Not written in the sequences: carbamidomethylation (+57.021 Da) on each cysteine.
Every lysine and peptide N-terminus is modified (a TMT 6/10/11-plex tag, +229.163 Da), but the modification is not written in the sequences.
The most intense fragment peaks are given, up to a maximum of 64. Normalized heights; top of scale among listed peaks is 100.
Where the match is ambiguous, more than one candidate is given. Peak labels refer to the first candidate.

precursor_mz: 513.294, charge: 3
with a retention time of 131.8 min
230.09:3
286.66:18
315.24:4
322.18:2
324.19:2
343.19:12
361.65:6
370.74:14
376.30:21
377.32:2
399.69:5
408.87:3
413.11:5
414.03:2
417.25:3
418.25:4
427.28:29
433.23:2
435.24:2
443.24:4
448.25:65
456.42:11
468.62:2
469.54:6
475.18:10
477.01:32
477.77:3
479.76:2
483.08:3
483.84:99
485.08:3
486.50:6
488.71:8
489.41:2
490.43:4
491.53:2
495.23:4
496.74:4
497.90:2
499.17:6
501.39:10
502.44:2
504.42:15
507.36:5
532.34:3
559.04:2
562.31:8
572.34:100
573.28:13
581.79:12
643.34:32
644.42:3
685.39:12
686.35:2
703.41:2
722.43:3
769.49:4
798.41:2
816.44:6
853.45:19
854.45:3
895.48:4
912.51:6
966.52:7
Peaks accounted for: 572.34 [y4]; 483.84 [b8²⁺]; 448.25 [y7²⁺]; 643.34 [b5]; 427.28 [b7²⁺]; 853.45 [b7]; 286.66 [y4²⁺]; 370.74 [b6²⁺]; 573.28 [y4 M+1]; 685.39 [y5]; 343.19 [y5²⁺]; 475.18 [y3]; 966.52 [b8]; 361.65 [b6-H2O²⁺]; 399.69 [y6²⁺]; 418.25 [b7-H2O²⁺]; 895.48 [y7]; 443.24 [b3]; 854.45 [b7 M+1]; 532.34 [b9²⁺]; 644.42 [b5 M+1]; 798.41 [y6]; 686.35 [y5 M+1]
Plausible peptides:
#1 GVGAEPLLPWNR (confident, 99%)
Mods: only the fixed ones; Monoisotopic mass: 1536.8616 Da; Intensity explained: 68%; Bond coverage: 6 of 11; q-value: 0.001; Source protein: 5'-3' exoribonuclease 2 (XRN2, Q9H0D6)

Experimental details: Organism(s): Homo sapiens. Sample details: run type: fraction series; strain: Jurkat; material: cells; health: T-cell acute lymphoblastic leukemia cell line; time: 4 hours; tmt channels: vehicle (DMSO) x3, ALV1 1 µM, ALV2 1 µM; fraction: 2. For digestion, trypsin was used. Instrument used: Orbitrap Fusion Lumos. Fragmentation used: CID. Expect fragment mass errors of up to 0.5 m/z.